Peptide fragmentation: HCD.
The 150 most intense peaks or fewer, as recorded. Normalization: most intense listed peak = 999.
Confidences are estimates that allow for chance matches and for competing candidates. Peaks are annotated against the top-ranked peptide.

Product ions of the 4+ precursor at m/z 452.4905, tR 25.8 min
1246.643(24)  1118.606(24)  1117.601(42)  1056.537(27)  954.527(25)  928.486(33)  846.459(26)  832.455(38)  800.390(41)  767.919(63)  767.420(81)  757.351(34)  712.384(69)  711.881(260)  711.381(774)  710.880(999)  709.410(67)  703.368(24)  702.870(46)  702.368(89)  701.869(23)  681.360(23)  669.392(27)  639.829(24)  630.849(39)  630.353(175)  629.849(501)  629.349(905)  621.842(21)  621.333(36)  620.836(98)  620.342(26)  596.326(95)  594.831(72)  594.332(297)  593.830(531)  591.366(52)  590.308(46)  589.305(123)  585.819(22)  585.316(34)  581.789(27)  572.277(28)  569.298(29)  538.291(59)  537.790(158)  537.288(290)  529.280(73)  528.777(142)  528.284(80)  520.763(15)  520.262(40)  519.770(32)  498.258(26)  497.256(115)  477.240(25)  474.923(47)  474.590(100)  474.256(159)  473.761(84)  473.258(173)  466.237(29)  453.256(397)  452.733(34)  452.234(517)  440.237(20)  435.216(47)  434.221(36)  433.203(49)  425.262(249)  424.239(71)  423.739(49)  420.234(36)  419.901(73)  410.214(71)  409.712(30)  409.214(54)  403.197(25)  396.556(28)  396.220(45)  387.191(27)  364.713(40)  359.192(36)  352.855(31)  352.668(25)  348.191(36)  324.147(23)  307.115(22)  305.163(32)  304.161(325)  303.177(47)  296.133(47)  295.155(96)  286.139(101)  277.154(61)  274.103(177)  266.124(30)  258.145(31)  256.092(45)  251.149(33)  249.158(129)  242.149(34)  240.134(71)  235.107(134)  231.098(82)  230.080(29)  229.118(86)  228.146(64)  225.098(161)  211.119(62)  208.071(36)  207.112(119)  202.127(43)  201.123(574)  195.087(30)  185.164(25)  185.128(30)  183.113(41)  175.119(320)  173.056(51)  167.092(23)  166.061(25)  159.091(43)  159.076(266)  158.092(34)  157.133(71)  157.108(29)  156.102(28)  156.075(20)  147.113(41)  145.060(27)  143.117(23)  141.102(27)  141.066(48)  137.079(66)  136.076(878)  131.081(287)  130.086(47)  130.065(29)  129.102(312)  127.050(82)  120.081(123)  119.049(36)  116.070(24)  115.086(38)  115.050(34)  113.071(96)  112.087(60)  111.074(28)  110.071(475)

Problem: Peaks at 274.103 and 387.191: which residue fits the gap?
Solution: That is a gap of 113.088, so it matches leucine or isoleucine (L/I) (residue mass 113.084).

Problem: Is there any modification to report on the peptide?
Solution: No.

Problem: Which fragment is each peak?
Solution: 710.880: y11(2+); 629.349: y10(2+); 136.076: immonium Y; 711.381: y11(2+)+i; 201.123: int(DI-CO); 593.830: y9(2+); 629.849: y10(2+)+i; 304.161: y2; 175.119: y1; 594.332: y9(2+)+i; 537.288: y8(2+); 131.081: a2; 159.076: b2; 711.881: y11(2+)+2i; 274.103: b3; 630.353: y10(2+)+2i; 473.258: y7(2+); 537.790: y8(2+)+i; 528.777: y8-NH3(2+); 235.107: int(YA); 249.158: int(IY-CO); 589.305: y4; 207.112: int(YA-CO); 286.139: int(GDI); 620.836: y10-NH3(2+); 295.155: y4(2+); 702.368: y11-NH3(2+); 229.118: int(DI); 473.761: y7(2+)+i; 767.420: y12(2+); 528.284: y8-H2O(2+); 419.901: y10(3+); 529.280: y8-NH3(2+)+i; 594.831: y9(2+)+2i; 157.133: int(AI-CO); 712.384: y11(2+)+3i; 137.079: immonium Y+i; 767.919: y12(2+)+i; 277.154: int(IY); 112.087: immonium R-NH3; 538.291: y8(2+)+2i; 409.214: y6(2+); 173.056: int(GD); 433.203: y3; 141.066: b2-H2O; 590.308: y4+i; 702.870: y11-NH3(2+)+i; 256.092: b3-H2O; 396.220: y9(3+); 202.127: int(DI-CO)+i; 800.390: y6-NH3; 630.849: y10(2+)+3i; 621.333: y10-NH3(2+)+i; 359.192: a4; 348.191: int(IYA); 420.234: y10(3+)+i; 585.316: y9-NH3(2+); 242.149: int(IQ); 158.092: y1-NH3; 928.486: y7-NH3; 305.163: y2+i; 409.712: y6(2+)+i; 185.128: int(AI); 569.298: y14(3+); 157.108: y1-H2O; 572.277: y4-NH3; 396.556: y9(3+)+i; 1056.537: y8-NH3; 387.191: b4; 145.060: int(GD-CO); 620.342: y10-H2O(2+); 352.668: y5(2+); 703.368: y11-NH3(2+)+2i; 701.869: y11-H2O(2+); 585.819: y9-NH3(2+)+i

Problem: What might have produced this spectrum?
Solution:
1. TGDIYAIQKLDREER | firm

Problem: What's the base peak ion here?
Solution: m/z 710.880 represents y11(2+), namely the last 11 residues (YAIQKLDREER), charge 2+.

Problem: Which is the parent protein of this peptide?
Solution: Cadherin-19 (CDH19, Q9H159), residues 96 to 110.